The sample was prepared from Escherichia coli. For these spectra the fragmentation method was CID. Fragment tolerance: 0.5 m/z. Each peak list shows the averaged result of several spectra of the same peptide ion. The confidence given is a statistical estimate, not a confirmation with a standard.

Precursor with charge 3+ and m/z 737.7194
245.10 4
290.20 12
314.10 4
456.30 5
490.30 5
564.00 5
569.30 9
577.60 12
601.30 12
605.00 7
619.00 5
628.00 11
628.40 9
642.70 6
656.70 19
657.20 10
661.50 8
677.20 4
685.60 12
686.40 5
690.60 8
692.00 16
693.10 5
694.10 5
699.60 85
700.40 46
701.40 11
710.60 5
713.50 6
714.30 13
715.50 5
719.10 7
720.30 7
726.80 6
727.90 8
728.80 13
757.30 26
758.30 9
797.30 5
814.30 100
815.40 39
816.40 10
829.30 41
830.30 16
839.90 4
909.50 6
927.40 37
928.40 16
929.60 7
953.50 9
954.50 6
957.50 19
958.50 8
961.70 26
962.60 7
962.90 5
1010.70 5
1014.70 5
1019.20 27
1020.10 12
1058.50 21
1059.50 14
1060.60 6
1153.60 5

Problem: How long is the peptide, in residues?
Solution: Number of residues: 20.

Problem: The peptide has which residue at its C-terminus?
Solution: R = arginine.

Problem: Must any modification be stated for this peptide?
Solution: Negative.

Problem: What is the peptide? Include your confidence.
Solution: DESIRLDKPVMLGGPLAEDR, very high, 99%

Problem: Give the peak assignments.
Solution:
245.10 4 b2
290.20 12 y2
314.10 4 b3-H2O
456.30 5 ?
490.30 5 y4
564.00 5 ?
569.30 9 ?
577.60 12 b10(2+)
601.30 12 b5
605.00 7 ?
619.00 5 ?
628.00 11 y12(2+)
628.40 9 ?
642.70 6 b11(2+)
656.70 19 y18(3+)
657.20 10 ?
661.50 8 ?
677.20 4 ?
685.60 12 ?
686.40 5 ?
690.60 8 b12-H2O(2+)
692.00 16 y13(2+)
693.10 5 ?
694.10 5 ?
699.60 85 b12(2+) or y19(3+)
700.40 46 ?
701.40 11 ?
710.60 5 ?
713.50 6 ?
714.30 13 b6
715.50 5 ?
719.10 7 ?
720.30 7 ?
726.80 6 ?
727.90 8 b13(2+)
728.80 13 ?
757.30 26 y7
758.30 9 y7 isotope
797.30 5 ?
814.30 100 y8
815.40 39 y8 isotope
816.40 10 ?
829.30 41 b7
830.30 16 b7 isotope
839.90 4 ?
909.50 6 y9-H2O
927.40 37 y9
928.40 16 y9 isotope
929.60 7 ?
953.50 9 ?
954.50 6 ?
957.50 19 b8
958.50 8 b8 isotope
961.70 26 b18(2+)
962.60 7 ?
962.90 5 ?
1010.70 5 ?
1014.70 5 ?
1019.20 27 b19(2+)
1020.10 12 ?
1058.50 21 y10
1059.50 14 y10 isotope
1060.60 6 ?
1153.60 5 b10